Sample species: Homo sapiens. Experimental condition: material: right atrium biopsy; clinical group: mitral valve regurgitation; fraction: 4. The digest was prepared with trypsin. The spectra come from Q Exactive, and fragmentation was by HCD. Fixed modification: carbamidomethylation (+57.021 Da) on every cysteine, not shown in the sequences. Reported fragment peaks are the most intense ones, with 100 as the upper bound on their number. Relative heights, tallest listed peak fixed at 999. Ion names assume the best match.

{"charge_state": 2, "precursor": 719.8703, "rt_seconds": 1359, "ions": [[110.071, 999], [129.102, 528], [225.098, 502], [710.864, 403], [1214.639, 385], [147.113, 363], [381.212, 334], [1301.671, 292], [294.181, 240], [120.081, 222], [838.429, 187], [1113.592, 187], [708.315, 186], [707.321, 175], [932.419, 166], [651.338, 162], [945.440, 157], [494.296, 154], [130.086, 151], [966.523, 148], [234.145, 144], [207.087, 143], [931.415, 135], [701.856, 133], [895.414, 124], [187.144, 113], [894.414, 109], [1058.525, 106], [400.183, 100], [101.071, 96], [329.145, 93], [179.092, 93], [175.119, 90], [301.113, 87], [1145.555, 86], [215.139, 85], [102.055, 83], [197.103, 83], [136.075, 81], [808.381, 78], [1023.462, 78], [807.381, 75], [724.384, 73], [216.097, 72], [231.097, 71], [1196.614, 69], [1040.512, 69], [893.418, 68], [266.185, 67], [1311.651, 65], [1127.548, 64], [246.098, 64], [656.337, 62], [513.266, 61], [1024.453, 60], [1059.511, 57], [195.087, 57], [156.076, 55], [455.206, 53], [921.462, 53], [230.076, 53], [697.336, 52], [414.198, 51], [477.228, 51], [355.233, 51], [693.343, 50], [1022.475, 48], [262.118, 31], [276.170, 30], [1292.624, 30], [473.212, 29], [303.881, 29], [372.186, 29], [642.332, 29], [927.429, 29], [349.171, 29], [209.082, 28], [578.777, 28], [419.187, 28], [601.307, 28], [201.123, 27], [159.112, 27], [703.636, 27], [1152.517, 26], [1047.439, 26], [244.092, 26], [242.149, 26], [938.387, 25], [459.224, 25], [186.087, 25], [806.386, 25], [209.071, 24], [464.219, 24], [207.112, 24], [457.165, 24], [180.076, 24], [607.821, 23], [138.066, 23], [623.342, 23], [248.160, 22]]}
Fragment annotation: {"102.055": "Imm-E", "110.071": "Imm-H", "120.081": "Imm-F", "129.102": "y1-H2O+", "130.086": "y1-NH3+", "147.113": "y1+", "197.103": "a2+", "201.123": "internal IS", "207.087": "b2-H2O+", "216.097": "internal NT", "225.098": "b2+", "231.097": "internal TE", "276.170": "y2-H2O+", "294.181": "y2+", "349.171": "b6-H2O++", "381.212": "y3+", "455.206": "b4-H2O+", "464.219": "b8-H2O++", "473.212": "b4+", "494.296": "y4+", "601.307": "b5+", "607.821": "y10++", "623.342": "y5+", "642.332": "y11-H2O++", "651.338": "y11++", "697.336": "b6-H2O+", "710.864": "precursor-H2O++", "724.384": "y6+", "838.429": "y7+", "927.429": "b8-H2O+", "945.440": "b8+", "966.523": "y8+", "1040.512": "b9-H2O+", "1058.525": "b9+", "1113.592": "y9+", "1127.548": "b10-H2O+", "1145.555": "b10+", "1214.639": "y10+", "1292.624": "b11+", "1301.671": "y11+"}
Suggested sequence: HSTFKNTEISFK, probability 0.99
Error: +0.6 ppm; Cleavages seen: 11 of 11; Species: Homo sapiens